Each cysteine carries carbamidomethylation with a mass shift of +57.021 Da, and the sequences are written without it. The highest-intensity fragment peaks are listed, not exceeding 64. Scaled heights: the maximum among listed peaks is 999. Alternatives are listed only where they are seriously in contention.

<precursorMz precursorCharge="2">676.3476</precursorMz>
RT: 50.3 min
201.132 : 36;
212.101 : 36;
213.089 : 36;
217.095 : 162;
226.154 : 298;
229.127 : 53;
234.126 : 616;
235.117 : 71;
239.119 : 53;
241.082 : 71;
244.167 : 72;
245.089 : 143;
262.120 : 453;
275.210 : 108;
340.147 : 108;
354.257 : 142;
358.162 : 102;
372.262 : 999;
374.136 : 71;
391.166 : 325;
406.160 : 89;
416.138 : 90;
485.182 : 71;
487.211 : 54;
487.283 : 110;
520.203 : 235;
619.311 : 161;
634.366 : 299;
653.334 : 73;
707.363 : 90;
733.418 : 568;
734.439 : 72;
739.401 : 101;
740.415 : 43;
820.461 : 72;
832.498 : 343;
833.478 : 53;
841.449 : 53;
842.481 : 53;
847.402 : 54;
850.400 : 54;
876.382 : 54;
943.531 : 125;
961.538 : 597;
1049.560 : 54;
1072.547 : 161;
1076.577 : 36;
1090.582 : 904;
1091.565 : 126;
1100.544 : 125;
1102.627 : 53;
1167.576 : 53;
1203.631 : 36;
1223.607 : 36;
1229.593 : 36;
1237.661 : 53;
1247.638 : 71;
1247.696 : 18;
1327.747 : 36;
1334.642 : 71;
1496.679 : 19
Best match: NFEEVVFDPKK (prob. 99%)
PTMs: none
Elemental formula: C63H94N14O19
Calculated mass: 1350.6820 Da
Error: -1.0 ppm
Bonds covered: 9 of 10
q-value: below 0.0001
Measured neutral mass: 1350.681 Da
Stretches of unproven order: none
Peak labels: 213.09 -> internal DP, 226.15 -> internal PK, 234.13 -> a2, 245.09 -> b2-NH3, 262.12 -> b2, 275.21 -> y2, 358.16 -> internal EEV, 372.26 -> y3, 374.14 -> b3-NH3, 391.17 -> b3, 406.16 -> internal FEE, 487.28 -> y4, 520.20 -> b4, 634.37 -> y5, 733.42 -> y6, 832.50 -> y7, 847.40 -> b7-H2O, 943.53 -> y8-H2O, 961.54 -> y8, 1072.55 -> y9-H2O, 1090.58 -> y9, 1237.66 -> y10

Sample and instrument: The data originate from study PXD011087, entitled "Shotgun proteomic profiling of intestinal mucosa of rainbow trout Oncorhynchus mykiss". The sample originates from Oncorhynchus mykiss. Sample details: material: posterior intestinal mucosa; treatment: Yersinia ruckeri biotype 1 (CSF007-82) bath exposure; time: 3 days post exposure; extract: FASP tryptic digest. Proteolysis was carried out with trypsin. Acquisition was done on TripleTOF 5600.